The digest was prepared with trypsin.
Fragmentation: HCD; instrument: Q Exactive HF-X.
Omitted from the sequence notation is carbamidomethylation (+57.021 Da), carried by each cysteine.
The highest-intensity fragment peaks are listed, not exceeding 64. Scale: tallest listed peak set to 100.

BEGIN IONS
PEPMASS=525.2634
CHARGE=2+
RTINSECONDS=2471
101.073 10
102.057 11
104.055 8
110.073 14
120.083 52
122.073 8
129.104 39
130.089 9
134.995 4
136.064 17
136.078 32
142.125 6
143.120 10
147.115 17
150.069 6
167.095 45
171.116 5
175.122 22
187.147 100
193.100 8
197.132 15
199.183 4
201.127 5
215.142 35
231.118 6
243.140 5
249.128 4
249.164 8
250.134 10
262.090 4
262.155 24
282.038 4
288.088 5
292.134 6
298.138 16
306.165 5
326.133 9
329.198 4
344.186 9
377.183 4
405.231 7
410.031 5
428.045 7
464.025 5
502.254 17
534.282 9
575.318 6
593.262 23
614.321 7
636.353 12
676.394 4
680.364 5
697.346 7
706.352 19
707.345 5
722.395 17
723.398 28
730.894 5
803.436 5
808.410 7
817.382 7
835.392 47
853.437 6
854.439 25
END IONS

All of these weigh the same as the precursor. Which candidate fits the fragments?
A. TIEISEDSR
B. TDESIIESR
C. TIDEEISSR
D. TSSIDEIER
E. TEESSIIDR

Answer: A, TIEISEDSR.

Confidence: confident
Interpreted peaks:
175.122 y_1
262.155 y_2
377.183 y_3
593.262 y_5
706.352 y_6
835.392 y_7
215.142 b_2
344.186 b_3
817.382 y_7-H2O
197.132 b_2-H2O
187.147 a_2
102.057 imm E